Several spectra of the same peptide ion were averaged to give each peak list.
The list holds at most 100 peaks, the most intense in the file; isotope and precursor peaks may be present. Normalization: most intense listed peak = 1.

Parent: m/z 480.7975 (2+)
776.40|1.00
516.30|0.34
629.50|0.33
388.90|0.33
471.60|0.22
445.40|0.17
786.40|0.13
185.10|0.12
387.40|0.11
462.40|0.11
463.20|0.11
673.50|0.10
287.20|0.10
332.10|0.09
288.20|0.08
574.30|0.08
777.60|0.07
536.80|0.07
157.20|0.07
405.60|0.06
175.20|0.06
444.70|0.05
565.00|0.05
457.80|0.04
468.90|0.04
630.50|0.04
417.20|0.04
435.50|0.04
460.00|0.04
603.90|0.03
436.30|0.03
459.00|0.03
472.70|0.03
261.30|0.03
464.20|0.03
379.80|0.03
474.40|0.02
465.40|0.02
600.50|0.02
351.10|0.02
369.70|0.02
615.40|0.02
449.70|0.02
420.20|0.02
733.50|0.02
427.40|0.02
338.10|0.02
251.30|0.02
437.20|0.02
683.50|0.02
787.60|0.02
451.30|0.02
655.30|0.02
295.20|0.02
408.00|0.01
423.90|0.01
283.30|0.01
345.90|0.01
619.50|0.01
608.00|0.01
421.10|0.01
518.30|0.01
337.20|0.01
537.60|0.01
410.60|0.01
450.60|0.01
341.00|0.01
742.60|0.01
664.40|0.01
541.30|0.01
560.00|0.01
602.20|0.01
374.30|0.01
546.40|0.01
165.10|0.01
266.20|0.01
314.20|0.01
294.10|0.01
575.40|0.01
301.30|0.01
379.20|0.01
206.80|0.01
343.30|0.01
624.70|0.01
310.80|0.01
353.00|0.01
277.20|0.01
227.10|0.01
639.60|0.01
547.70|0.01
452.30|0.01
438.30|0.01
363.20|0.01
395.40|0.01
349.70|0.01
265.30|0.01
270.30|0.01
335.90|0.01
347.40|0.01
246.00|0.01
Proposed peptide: ALFLEVLR
Confidence: confident, 99%
Alternatives: none
PTMs: none
Chemical formula: C46H77N11O11
Monoisotopic mass: 959.5804 Da
Explained intensity: 64%
Bonds covered: 6 of 7
Protein: Protein MON2 homolog (mon2, Q09853)
Residues: 306-313
Residues whose order the peaks leave open: A1-L2
Assigned peaks: 776.40 y6; 516.30 y4; 629.50 y5; 388.90 y6^2; 471.60 parent-H2O^2; 445.40 b4 or y7^2; 786.40 b7; 185.10 b2; 387.40 y3; 673.50 b6; 332.10 b3; 574.30 b5; 777.60 y6 iso1; 175.20 y1; 630.50 y5 iso1; 787.60 b7 iso1; 575.40 b5 iso1

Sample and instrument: The sample analysed here came from Schizosaccharomyces pombe. Peptides were fragmented with CID. Fragments were measured at unit resolution, so match them within 0.5 m/z.